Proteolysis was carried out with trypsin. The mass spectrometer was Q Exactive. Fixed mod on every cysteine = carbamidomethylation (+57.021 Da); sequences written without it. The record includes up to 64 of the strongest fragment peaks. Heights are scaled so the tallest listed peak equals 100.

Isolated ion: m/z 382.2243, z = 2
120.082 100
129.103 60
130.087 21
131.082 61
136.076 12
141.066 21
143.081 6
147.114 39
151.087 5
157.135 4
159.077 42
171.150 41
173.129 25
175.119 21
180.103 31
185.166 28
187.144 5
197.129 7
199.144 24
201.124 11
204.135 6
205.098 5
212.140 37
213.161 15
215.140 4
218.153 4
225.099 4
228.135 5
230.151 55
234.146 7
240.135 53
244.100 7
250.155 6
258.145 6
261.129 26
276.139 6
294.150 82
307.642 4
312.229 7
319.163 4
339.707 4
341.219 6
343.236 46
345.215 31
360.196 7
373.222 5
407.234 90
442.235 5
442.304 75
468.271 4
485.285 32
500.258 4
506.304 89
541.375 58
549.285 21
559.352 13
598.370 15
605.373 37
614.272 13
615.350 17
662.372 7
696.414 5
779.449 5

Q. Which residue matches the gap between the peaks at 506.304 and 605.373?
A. With a residue mass of 99.068, valine (V) matches the gap of 99.069.

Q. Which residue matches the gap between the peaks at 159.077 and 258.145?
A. The match is valine (V): gap 99.068, residue mass 99.068.

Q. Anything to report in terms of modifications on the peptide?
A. Yes, modified as follows: oxidation on M6.

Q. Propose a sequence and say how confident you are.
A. GTVVLM[Oxidation]K (0.99)

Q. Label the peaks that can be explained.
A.
- 407.234: y_3
- 506.304: y_4
- 294.150: y_2
- 442.304: y_4-CH4SO
- 131.082: a_2
- 129.103: y_1-H2O
- 541.375: y_5-CH4SO
- 230.151: a_3
- 240.135: b_3-H2O
- 343.236: y_3-CH4SO
- 159.077: b_2
- 171.150: internal-VV-CO
- 147.114: y_1
- 605.373: y_5
- 185.166: internal-VL-CO
- 261.129: internal-LM[Oxidation]
- 173.129: internal-TV-CO
- 199.144: internal-VV
- 130.087: y_1-NH3
- 141.066: b_2-H2O
- 213.161: internal-VL
- 201.124: internal-TV
- 360.196: internal-VLM[Oxidation]
- 312.229: internal-VVL
- 258.145: b_3
- 276.139: y_2-H2O
- 373.222: prec-H2O 2+

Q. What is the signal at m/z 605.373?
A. At m/z 605.373: y_5, corresponding to the last 5 residues (VVLMK), charge 1+.

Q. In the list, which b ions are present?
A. b2 and b3.

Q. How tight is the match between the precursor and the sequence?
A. The calculated m/z equals 382.2228; accordingly, the error equals +4.0 ppm.